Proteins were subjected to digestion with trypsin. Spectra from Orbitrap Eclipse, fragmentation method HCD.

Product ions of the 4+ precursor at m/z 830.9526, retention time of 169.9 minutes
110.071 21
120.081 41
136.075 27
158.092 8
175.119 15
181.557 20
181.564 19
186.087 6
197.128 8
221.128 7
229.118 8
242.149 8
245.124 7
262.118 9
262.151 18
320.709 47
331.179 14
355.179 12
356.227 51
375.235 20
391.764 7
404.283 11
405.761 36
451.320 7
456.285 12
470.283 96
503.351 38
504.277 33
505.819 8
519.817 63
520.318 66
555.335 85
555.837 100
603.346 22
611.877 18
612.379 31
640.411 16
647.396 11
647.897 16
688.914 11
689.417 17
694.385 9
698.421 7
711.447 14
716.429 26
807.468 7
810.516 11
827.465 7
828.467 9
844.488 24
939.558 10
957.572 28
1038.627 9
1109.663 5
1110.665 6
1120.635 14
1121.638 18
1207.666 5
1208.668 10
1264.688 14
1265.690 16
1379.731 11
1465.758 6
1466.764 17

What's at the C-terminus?
R = arginine.

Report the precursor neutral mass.
Subtract 1.00728 from the m/z and multiply the result by 4: 3319.781 Da.

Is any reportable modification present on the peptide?
Yes, the peptide has a TMTpro tag on the N-terminus.

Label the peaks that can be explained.
110.071 -> Imm-H; 120.081 -> Imm-F; 136.075 -> Imm-Y; 158.092 -> y1-NH3; 175.119 -> y1; 186.087 -> int. NA; 229.118 -> int. VE; 242.149 -> int. LQ; 245.124 -> y2-NH3; 262.118 -> int. FN; 262.151 -> y2; 320.709 -> b3++; 356.227 -> b4++; 375.235 -> y3; 404.283 -> b1; 405.761 -> b5++; 470.283 -> b6++; 503.351 -> b2; 504.277 -> y4; 519.817 -> b7++; 520.318 -> b7++ isotope; 555.335 -> b8++; 555.837 -> b8++ isotope; 603.346 -> y5; 611.877 -> b9++; 640.411 -> b3; 647.396 -> b10++; 647.897 -> b10++ isotope; 688.914 -> b11-H2O++; 689.417 -> b11-H2O++ isotope; 698.421 -> y6-H2O; 711.447 -> b4; 716.429 -> y6; 810.516 -> b5; 827.465 -> y7-NH3; 828.467 -> b13++; 844.488 -> y7; 939.558 -> b6; 957.572 -> y8; 1038.627 -> b7; 1109.663 -> b8; 1110.665 -> b8 isotope; 1120.635 -> y9; 1121.638 -> y9 isotope; 1207.666 -> y10; 1264.688 -> y11; 1265.690 -> y11 isotope; 1465.758 -> y13

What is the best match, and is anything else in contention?
(tmtpro)-VVHAVEVALATFNAESNGSYLQLVEISR, 0.99

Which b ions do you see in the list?
b1, b2, b3, b4, b5, b6, b7, b8, b9, b10 and b13.

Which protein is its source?
Alpha-2-HS-glycoprotein (AHSG, P12763, Bos taurus), residues 160 to 187.

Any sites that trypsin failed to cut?
None present.